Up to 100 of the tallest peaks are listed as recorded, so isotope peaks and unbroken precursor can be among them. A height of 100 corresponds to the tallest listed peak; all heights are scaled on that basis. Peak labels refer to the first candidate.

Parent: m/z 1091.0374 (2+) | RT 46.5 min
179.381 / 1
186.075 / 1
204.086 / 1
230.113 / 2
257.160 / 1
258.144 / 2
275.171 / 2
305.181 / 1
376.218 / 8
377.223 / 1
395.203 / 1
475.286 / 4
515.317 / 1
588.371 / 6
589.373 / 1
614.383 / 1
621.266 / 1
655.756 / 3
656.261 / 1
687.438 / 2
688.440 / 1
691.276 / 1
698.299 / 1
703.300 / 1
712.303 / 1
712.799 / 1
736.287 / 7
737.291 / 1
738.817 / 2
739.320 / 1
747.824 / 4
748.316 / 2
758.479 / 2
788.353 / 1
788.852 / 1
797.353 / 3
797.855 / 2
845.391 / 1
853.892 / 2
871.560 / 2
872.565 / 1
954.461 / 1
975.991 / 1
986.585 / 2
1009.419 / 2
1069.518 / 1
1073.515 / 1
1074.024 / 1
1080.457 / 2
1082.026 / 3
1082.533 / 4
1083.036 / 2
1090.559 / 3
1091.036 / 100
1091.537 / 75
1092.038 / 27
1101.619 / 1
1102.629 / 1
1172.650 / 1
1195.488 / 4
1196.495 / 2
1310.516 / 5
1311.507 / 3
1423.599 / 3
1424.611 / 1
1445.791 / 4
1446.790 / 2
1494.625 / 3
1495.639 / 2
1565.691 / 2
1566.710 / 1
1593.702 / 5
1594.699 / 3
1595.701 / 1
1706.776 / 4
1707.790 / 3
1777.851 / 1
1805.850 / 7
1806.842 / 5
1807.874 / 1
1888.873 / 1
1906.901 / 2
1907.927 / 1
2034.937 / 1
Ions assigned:
275.171: y2
376.218: y3
475.286: y4
588.371: y5
687.438: y6
758.479: y7
871.560: y8
986.585: y9
1101.619: y10
1172.650: y11
1445.791: y14
621.266: b5
736.287: b6
1009.419: b9
1080.457: b10
1195.488: b11
1310.516: b12
655.756: b12^2
1423.599: b13
712.303: b13^2
1494.625: b14
747.824: b14^2
1593.702: b15
797.353: b15^2
1706.776: b16
853.892: b16^2
1805.850: b17
1906.901: b18
2034.937: b19
257.160: y2-H2O
258.144: y2-NH3
703.300: b13-H2O^2
738.817: b14-H2O^2
788.353: b15-H2O^2
845.391: b16-NH3^2
1888.873: b18-H2O
1777.851: a17
1082.026: p-H2O^2
1091.036: p^2
230.113: int TQ
377.223: y3 iso1
589.373: y5 iso1
656.261: b12^2 iso1
688.440: y6 iso1
712.799: b13^2 iso1
737.291: b6 iso1
739.320: b14-H2O^2 iso1
788.852: b15-H2O^2 iso1
797.855: b15^2 iso1
872.565: y8 iso1
1082.533: p-H2O^2 iso1
1083.036: p-H2O^2 iso2
1091.537: p^2 iso1
1092.038: p^2 iso2
1102.629: y10 iso1
1196.495: b11 iso1
1424.611: b13 iso1
1446.790: y14 iso1
1495.639: b14 iso1
1594.699: b15 iso1
1595.701: b15 iso2
1707.790: b16 iso1
1806.842: b17 iso1
Potential peptides:
1. GYRDEDSSVADDIAVLVTQK	very strong
Formula: C92H149N25O36 | Calculated mass: 2180.0597 Da | Matched intensity: 94% | Observed mass: 2180.060 Da | Order not shown by the fragments: G1-E5, S7-V9

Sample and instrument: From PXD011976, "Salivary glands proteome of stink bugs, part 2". The biological material was derived from Nezara viridula. Experimental condition: material: salivary glands; sex and stage: mature female; extract: soluble protein extract, trypsin digest. Digestion enzyme: trypsin. Instrument: Q Exactive Plus.